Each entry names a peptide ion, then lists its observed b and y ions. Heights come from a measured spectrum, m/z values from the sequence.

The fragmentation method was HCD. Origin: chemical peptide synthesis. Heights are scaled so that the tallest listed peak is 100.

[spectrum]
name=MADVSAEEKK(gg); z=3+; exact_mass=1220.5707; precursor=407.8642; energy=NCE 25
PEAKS
131.08 3 <y1++>
203.08 33 <b2>
261.16 1 <y1>
318.11 35 <b3>
324.17 4 <y4++>
359.69 6 <y5++>
389.25 27 <y2>
403.21 14 <y6++>
417.18 17 <b4>
452.74 14 <y7++>
504.21 17 <b5>
510.25 12 <y8++>
518.29 47 <y3>
545.77 24 <y9++>
575.25 8 <b6>
647.34 57 <y4>
704.29 3 <b7>
718.37 46 <y5>
805.41 100 <y6>
904.47 6 <y7>

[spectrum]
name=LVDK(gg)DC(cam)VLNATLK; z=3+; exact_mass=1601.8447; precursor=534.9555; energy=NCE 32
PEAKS
147.11 15 <y1>
213.16 27 <b2>
260.20 15 <y2>
328.19 4 <b3>
361.24 18 <y3>
423.19 3 <b6++>
432.28 17 <y4>
546.32 61 <y5>
570.32 4 <b4>
638.34 10 <y10++>
659.41 100 <y6>
685.35 4 <b5>
695.85 22 <y11++>
745.39 9 <y12++>
758.48 20 <y7>
845.38 19 <b6>
918.51 18 <y8>
944.45 11 <b7>
1033.53 37 <y9>

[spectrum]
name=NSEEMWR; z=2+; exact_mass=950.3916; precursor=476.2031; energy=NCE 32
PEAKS
175.12 38 <y1>
202.08 25 <b2>
331.12 7 <b3>
361.20 41 <y2>
460.17 2 <b4>
492.24 56 <y3>
621.28 100 <y4>
750.32 79 <y5>
837.36 35 <y6>

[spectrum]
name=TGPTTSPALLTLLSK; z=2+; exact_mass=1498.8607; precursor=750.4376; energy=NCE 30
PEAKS
147.11 3 <y1>
159.08 3 <b2>
234.14 13 <y2>
256.13 10 <b3>
347.23 9 <y3>
357.18 7 <b4>
458.22 4 <b5>
460.31 6 <y4>
478.31 7 <y9++>
545.26 5 <b6>
561.36 12 <y5>
671.40 52 <y13++>
674.44 8 <y6>
699.91 4 <y14++>
787.53 4 <y7>
858.57 5 <y8>
955.62 100 <y9>
1042.65 59 <y10>
1143.70 36 <y11>
1244.75 15 <y12>
1341.80 2 <y13>

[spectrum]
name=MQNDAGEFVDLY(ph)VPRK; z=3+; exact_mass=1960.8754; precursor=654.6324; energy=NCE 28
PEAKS
147.11 13 <y1>
260.11 32 <b2>
371.69 4 <y5++>
400.27 41 <y3>
428.23 15 <y6++>
485.74 24 <y7++>
489.18 5 <b4>
499.34 26 <y4>
535.28 15 <y8++>
608.81 18 <y9++>
617.23 4 <b6>
701.84 26 <y11++>
737.36 25 <y12++>
742.36 57 <y5>
746.28 27 <b7>
794.87 18 <y13++>
851.90 53 <y14++>
855.45 34 <y6>
893.35 23 <b8>
970.48 100 <y7>
1069.54 27 <y8>
1107.44 11 <b10>
1216.61 21 <y9>

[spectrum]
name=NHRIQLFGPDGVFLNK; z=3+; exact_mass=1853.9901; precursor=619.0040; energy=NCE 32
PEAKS
147.11 16 <y1>
204.61 2 <b3++>
252.11 13 <b2>
261.16 42 <y2>
325.18 100 <b5++>
339.20 3 <y6++>
374.24 19 <y3>
381.72 67 <b6++>
408.21 11 <b3>
445.24 48 <y8++>
455.26 17 <b7++>
473.75 12 <y9++>
483.77 20 <b8++>
521.31 44 <y4>
547.29 3 <y10++>
589.81 10 <b10++>
618.32 47 <b11++>
620.38 6 <y5>
649.35 38 <b5>
667.86 25 <y12++>
677.40 31 <y6>
741.39 11 <b13++>
762.44 42 <b6>
792.43 28 <y7>
797.93 1 <b14++>
802.45 11 <y14++>
870.98 3 <y15++>
889.48 34 <y8>
909.51 30 <b7>
946.50 57 <y9>
966.53 28 <b8>
1093.57 16 <y10>
1178.61 2 <b10>
1206.65 3 <y11>
1235.63 3 <b11>
1334.71 3 <y12>

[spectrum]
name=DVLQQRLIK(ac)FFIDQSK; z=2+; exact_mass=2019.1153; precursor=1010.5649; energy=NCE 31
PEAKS
234.14 37 <y2>
362.20 40 <y3>
477.23 97 <y4>
568.84 40 <b9++>
590.31 32 <y5>
642.38 23 <b10++>
737.38 24 <y6>
884.45 24 <y7>
953.05 81 <y15++>
966.57 31 <b8>
1054.56 20 <y8>
1136.68 93 <b9>
1283.75 71 <b10>
1430.82 32 <b11>
1543.90 40 <b12>
1658.93 100 <b13>